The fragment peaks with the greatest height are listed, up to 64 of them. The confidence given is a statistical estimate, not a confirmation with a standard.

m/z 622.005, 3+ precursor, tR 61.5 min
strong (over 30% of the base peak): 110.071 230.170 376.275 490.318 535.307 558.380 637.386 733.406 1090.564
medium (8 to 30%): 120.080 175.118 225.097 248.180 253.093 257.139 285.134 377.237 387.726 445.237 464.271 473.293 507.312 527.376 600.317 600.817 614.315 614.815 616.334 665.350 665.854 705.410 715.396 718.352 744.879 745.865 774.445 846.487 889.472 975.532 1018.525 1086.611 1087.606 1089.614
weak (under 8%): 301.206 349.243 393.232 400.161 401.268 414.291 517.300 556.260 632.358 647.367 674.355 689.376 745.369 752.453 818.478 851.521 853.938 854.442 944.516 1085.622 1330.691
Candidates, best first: {"(+229.16)-FSAPTLEDHFNK(+229.16)": "99%"}
Mods: a TMT 6/10/11-plex tag on the N-terminus and a TMT 6/10/11-plex tag on K12; Chemical formula: C80[13C]8H132N18[15N]2O24; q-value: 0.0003
Ions assigned: y(1) 376.275, y(2) 490.318, y(3) 637.386, y(4) 774.445, y(4)++ 387.726, y(5) 889.472, y(5)++ 445.237, y(9)++ 665.350, b(1) 377.237, b(2) 464.271, b(3) 535.307, b(4) 632.358, b(5) 733.406, b(6) 846.487, b(7) 975.532, b(8) 1090.564, b(9)++ 614.315, y(2)-NH3 473.293, b(3)-H2O 517.300, b(5)-H2O 715.396, a(1) 349.243, a(3) 507.312, a(5) 705.410, precursor-NH3+++ 616.334, int(DH-CO) 225.097, int(DH) 253.093, int(HF-CO) 257.139, int(HF) 285.134, int(DHF) 400.161, int(PTLED) 556.260, immonium H 110.071, immonium F 120.080, whole tag 230.170, b(9)++ M+1 614.815, y(9)++ M+1 665.854

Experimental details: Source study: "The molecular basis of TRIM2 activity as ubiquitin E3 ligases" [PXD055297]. Species listed for the study: Homo sapiens and Mus musculus. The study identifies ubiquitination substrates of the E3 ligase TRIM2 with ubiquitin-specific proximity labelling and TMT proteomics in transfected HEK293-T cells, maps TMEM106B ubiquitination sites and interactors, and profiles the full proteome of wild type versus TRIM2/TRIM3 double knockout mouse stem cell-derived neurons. Sample conditions: method: TMT isobaric labelling, high pH reversed-phase fractionation, nanoLC-MS/MS DDA; fraction: fraction 3. Protein digestion was performed with trypsin. Ion dissociation was performed by HCD.